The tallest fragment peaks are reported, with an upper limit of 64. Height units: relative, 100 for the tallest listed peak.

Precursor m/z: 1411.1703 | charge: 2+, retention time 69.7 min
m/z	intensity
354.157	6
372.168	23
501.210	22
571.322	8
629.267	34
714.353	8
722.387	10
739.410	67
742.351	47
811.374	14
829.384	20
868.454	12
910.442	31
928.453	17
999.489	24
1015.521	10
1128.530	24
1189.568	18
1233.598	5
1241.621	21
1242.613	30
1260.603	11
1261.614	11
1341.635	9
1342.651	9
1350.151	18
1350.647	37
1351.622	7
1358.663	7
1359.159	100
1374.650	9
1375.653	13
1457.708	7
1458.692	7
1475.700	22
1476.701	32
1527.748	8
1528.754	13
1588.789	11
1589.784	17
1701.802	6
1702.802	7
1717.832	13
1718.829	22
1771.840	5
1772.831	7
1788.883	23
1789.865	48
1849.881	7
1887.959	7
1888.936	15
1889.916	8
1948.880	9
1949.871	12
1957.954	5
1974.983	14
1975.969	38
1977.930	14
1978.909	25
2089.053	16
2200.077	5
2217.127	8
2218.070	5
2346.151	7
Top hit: AYHEQLTVAEITNAC[Carbamidomethyl]FEPANQM[Carbamidomethyl]VK - less likely, 25%; AYHEQLTVAEITNAC[Carbamidomethyl]FE[Carbamidomethyl]PANQMVK - less likely, 10%
These differ only in where the modification sits.
Neutral mass: 2820.326 Da
Matched peaks (first sequence): b(3)-H2O (354.157); b(3) (372.168); b(4) (501.210); b(5) (629.267); b(6) (742.351); y(11) (1351.622); y(23)++ (1375.653); b(15) (1701.802); b(15) isotope (1702.802); b(17) (1977.930); y(17) (1978.909)

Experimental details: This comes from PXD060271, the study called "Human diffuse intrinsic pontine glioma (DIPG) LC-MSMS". Source organism: Homo sapiens. Digestion was done with trypsin. Fragmentation: HCD; instrument: Q Exactive HF.